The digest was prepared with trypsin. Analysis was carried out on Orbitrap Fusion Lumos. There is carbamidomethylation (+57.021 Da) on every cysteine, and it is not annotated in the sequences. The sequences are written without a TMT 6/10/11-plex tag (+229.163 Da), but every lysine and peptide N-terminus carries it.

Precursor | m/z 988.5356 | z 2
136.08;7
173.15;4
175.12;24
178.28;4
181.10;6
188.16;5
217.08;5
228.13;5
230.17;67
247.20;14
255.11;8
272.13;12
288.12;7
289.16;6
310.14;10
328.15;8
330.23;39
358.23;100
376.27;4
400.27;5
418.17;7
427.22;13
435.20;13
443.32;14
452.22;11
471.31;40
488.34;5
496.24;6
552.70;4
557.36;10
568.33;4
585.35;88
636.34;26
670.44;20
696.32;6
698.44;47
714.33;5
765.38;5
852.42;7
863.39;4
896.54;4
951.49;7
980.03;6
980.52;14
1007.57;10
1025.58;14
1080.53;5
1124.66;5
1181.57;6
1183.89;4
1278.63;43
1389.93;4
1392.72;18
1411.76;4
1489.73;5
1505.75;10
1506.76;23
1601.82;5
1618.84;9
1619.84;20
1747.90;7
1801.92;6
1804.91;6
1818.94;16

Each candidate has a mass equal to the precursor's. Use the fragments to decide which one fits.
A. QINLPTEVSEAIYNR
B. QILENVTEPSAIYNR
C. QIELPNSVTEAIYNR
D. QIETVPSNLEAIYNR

Choice A, QINLPTEVSEAIYNR. Match counts for b and y ions: 20 for A, 9 for B, 10 for C and 10 for D.

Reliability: 99%
Fragment matches:
| m/z | ion |
|---|---|
| 136.08 | immonium Y |
| 175.12 | y1 |
| 217.08 | internal SE |
| 228.13 | internal IN |
| 230.17 | whole tag |
| 272.13 | y2-NH3 |
| 288.12 | internal SEA |
| 289.16 | y2 |
| 310.14 | internal PTE-H2O |
| 328.15 | internal PTE |
| 330.23 | a1 |
| 358.23 | b1 |
| 427.22 | internal PTEV |
| 435.20 | y3-NH3 |
| 443.32 | a2 |
| 452.22 | y3 |
| 471.31 | b2 |
| 557.36 | a3 |
| 568.33 | b3-NH3 |
| 585.35 | b3 |
| 636.34 | y5 |
| 670.44 | a4 |
| 698.44 | b4 |
| 765.38 | y6 |
| 852.42 | y7 |
| 896.54 | b6 |
| 951.49 | y8 |
| 1007.57 | b7-H2O |
| 1025.58 | b7 |
| 1080.53 | y9 |
| 1124.66 | b8 |
| 1181.57 | y10 |
| 1278.63 | y11 |
| 1411.76 | b11 |
| 1505.75 | y13 |
| 1601.82 | y14-NH3 |
| 1618.84 | y14 |